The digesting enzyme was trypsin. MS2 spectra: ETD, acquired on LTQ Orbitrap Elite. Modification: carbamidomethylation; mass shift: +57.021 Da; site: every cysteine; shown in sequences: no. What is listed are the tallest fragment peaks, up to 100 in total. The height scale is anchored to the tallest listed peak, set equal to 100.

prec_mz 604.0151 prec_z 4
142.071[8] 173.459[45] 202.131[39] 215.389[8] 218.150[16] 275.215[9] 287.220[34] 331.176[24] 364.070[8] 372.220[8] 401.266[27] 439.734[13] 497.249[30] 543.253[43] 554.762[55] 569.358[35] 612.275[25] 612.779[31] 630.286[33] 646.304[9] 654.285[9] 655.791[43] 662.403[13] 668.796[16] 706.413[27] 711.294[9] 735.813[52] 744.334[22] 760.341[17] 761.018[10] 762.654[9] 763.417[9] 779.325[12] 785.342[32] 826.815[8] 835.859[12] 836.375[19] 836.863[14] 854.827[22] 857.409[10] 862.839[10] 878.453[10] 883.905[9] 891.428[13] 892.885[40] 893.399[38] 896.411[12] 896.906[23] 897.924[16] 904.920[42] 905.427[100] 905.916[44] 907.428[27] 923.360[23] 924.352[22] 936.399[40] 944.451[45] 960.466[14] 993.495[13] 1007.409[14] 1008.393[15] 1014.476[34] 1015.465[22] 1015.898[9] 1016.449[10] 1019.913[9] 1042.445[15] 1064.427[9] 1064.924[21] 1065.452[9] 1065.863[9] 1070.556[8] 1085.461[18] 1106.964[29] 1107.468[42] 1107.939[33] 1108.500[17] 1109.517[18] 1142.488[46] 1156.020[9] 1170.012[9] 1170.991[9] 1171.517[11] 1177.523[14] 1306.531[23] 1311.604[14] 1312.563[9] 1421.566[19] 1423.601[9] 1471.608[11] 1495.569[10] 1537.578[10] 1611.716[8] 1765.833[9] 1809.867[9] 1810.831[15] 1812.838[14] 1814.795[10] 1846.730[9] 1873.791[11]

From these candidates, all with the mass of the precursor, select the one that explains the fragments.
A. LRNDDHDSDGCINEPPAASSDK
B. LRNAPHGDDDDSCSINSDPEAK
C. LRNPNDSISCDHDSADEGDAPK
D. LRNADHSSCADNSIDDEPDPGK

Option B.

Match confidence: 99%
Fragment annotation:
z(2)	202.131
y(2)	218.150
c(2)	287.220
z(3)	331.176
c(3)	401.266
c(8)(2+)	439.734
c(9)(2+)	497.249
z(5)	543.253
c(10)(2+)	554.762
c(5)	569.358
c(11)(2+)	612.275
c(11)(2+) iso1	612.779
z(6)	630.286
y(6)	646.304
c(12)(2+)	655.791
c(6)	706.413
z(13)(2+)	711.294
c(13)(2+)	735.813
z(7)	744.334
c(14)(2+)	779.325
c(15)(2+)	835.859
z(16)(2+)	854.827
z(8)	857.409
c(8)	878.453
c(16)(2+)	892.885
z(17)(2+)	923.360
c(17)(2+)	936.399
z(9)	944.451
y(9)	960.466
c(9)	993.495
z(19)(2+)	1007.409
c(19)(2+)	1042.445
z(20)(2+)	1064.427
z(20)(2+) iso1	1064.924
c(20)(2+)	1106.964
c(20)(2+) iso1	1107.468
c(10)	1108.500
c(21)(2+)	1142.488
z(12)	1306.531
z(13)	1421.566